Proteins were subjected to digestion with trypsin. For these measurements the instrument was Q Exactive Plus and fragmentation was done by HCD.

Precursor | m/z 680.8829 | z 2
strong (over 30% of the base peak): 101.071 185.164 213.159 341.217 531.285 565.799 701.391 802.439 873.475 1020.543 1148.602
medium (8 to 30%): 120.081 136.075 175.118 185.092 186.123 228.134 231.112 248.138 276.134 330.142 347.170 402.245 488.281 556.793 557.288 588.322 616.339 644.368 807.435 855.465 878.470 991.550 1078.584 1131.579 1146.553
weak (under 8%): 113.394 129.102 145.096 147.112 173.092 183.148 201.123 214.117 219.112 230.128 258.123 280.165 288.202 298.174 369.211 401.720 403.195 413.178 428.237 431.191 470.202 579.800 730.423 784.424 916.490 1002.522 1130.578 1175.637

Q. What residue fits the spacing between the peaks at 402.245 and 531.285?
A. A gap of 129.040 fits glutamate (E), residue mass 129.043.

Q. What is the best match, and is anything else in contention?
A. LVQFATGIENIR
Estimated probability: 99%

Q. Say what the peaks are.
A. 1020.54 y9, 873.48 y8, 802.44 y7, 185.16 a2, 701.39 y6, 565.80 y10-H2O++, 101.07 imm. Q, 341.22 b3, 1148.60 y10, 213.16 b2, 531.29 y4, 175.12 y1, 644.37 y5, 248.14 int(QF-CO), 228.13 int(VQ), 402.25 y3, 1131.58 y10-NH3, 276.13 int(QF), 120.08 imm. F, 347.17 int(QFA), 855.47 y8-H2O, 488.28 b4, 401.72 y7++, 145.10 int(AT-CO), 288.20 y2, 784.42 y7-H2O, 428.24 y8-H2O++, 219.11 int(FA), 173.09 int(AT)

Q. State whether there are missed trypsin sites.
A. No, none.

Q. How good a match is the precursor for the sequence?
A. The calculated value is m/z 680.8828, and the resulting error is +0.1 ppm.

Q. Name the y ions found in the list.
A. y1, y2, y3, y4, y5, y6, y7, y8, y9 and y10.